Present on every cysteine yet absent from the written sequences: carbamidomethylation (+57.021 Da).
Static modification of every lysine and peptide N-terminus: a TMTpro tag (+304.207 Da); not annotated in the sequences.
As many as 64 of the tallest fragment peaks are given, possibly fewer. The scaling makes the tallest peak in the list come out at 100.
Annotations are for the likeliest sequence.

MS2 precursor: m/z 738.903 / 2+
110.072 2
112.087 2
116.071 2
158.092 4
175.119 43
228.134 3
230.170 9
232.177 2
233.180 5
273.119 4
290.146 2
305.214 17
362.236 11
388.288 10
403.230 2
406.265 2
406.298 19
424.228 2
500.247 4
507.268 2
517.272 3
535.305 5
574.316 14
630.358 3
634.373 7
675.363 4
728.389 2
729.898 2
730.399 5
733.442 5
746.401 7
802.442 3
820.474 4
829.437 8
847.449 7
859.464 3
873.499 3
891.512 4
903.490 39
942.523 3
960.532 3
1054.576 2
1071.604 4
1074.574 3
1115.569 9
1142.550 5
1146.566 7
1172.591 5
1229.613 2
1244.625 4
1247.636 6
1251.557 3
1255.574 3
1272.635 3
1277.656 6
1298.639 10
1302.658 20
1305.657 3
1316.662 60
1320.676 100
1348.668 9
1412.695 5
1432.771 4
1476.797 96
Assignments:
mz,ion
175.12,y1+ +R
290.15,y2+ +D
403.23,y3+ +L
517.27,y4+ +N
630.36,y5+ +L
802.44,y7+ +AT
903.49,y8+ +T
1115.57,y10+ +PD
362.24,b1+ +G
574.32,b3+ +PD
675.36,b4+ +T
746.40,b5+ +A
847.45,b6+ +T
960.53,b7+ +L
1074.57,b8+ +N
158.09,y1-NH3+
273.12,y2-NH3+
500.25,y4-NH3+
728.39,b5-H2O+
829.44,b6-H2O+
942.52,b7-H2O+
729.90,precursor-H2O++
1476.80,precursor+
112.09,immonium R-NH3
305.21,tag ion
Peptide: GPDTATLNLDR
Confidence in the match: confident, 99%
Modifications: only the fixed ones | Calculated mass: 1475.7905 Da | Intensity explained: 45% | Bonds covered: 9 of 10 | Organism: Python bivittatus | Precursor neutral mass: 1475.791 Da | Residues whose order the peaks leave open: P2-D3

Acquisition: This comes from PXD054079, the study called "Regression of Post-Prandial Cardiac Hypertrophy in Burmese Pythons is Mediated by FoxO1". The material is from Python bivittatus. Recorded for this sample: material: heart ventricle tissue; mixed: pooled feeding timepoints (TMT multiplex). Enzyme: trypsin. Instrument: Q Exactive HF-X. Multiply charged fragments may be listed at their singly charged m/z, since the data were charge-deconvoluted.